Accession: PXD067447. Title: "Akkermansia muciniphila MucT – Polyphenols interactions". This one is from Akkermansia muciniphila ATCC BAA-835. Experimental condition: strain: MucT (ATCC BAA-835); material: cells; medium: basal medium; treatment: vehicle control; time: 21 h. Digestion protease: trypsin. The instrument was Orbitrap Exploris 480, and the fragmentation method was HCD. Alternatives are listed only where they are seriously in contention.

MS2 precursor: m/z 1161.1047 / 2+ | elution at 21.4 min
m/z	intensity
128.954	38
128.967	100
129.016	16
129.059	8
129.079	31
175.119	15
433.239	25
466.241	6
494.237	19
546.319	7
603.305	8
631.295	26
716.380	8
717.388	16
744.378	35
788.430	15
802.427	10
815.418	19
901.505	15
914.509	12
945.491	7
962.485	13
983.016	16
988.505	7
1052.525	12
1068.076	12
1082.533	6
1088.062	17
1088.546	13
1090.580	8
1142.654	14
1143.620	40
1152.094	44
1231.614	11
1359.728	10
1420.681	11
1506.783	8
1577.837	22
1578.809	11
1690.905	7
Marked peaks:
y4+: 433.239
y5+ +I: 546.319
y7+ +GN: 717.388
y8+ +A: 788.430
y9+ +I: 901.505
y12+ +TND: 1231.614
y13+ +K: 1359.728
y14+ +F: 1506.783
y15+ +A: 1577.837
y16+ +I: 1690.905
y18++ +HH: 983.016
y20++ +GI: 1068.076
b5+: 494.237
b6+ +H: 631.295
b7+ +I: 744.378
b8+ +A: 815.418
b9+ +F: 962.485
b10+ +K: 1090.580
b13+ +TND: 1420.681
b19++: 988.505
b20++ +Q: 1052.525
b21++ +A: 1088.062
a5+: 466.241
a7+: 716.380
prec-H2O++: 1152.094
Candidate: GEGIHHIAFKTNDIAGNISQAK
Probability: 99%
PTMs: none; Elemental formula: C101H161N31O32; Monoisotopic mass: 2320.1924 Da; Error: +1.1 ppm; Bonds covered: 16 of 21; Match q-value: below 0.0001; Precursor neutral mass: 2320.195 Da; Order taken from the database: G1-E2, G3-I4, T11-D13, G16-N17